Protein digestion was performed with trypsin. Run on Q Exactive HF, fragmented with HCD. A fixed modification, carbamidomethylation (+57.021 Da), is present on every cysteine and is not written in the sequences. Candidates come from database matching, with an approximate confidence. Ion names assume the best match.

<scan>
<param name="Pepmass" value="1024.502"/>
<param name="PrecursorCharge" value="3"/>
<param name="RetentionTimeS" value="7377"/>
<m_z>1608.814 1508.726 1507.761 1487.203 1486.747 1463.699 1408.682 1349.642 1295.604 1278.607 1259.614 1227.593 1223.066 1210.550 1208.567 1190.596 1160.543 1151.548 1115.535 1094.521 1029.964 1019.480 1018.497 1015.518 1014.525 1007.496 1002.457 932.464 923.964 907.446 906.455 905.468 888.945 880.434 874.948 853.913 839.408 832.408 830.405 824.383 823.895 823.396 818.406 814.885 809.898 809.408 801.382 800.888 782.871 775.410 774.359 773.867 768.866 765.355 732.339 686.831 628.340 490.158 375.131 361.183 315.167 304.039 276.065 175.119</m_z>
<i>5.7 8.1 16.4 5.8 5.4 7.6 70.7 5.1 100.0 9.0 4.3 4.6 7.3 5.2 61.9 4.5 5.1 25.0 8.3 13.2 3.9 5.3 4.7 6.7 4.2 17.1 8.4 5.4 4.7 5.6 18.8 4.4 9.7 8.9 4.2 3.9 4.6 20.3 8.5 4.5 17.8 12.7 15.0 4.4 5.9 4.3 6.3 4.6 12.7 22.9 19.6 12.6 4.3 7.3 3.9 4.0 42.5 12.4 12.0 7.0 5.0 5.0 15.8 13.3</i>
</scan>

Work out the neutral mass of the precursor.
3070.484 Da, the result of (m/z minus 1.00728) times 3.

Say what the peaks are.
175.119 [y1] | 361.183 [y3] | 628.340 [y6] | 775.410 [y7] | 906.455 [y8] | 1007.496 [y9] | 1094.521 [y10] | 1151.548 [y11] | 1208.567 [y12] | 1295.604 [y13] | 1408.682 [y14] | 1507.761 [y15] | 1608.814 [y16] | 276.065 [b2] | 375.131 [b3] | 490.158 [b4] | 1002.457 [b8] | 1115.535 [b9] | 1278.607 [b10] | 1349.642 [b11] | 1463.699 [b12] | 732.339 [b12^2] | 782.871 [b13^2] | 832.408 [b14^2] | 888.945 [b15^2] | 932.464 [b16^2] | 773.867 [b13-H2O^2] | 774.359 [b13-NH3^2] | 823.396 [b14-H2O^2] | 823.895 [b14-NH3^2] | 880.434 [b15-NH3^2] | 923.964 [b16-NH3^2] | 1018.497 [parent-H2O^3] | 315.167 [NTV internal]

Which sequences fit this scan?
CDVDIRKDLYANTVLSGGSTMFPGIADR
Probability correct: 99%
Close rivals: none in contention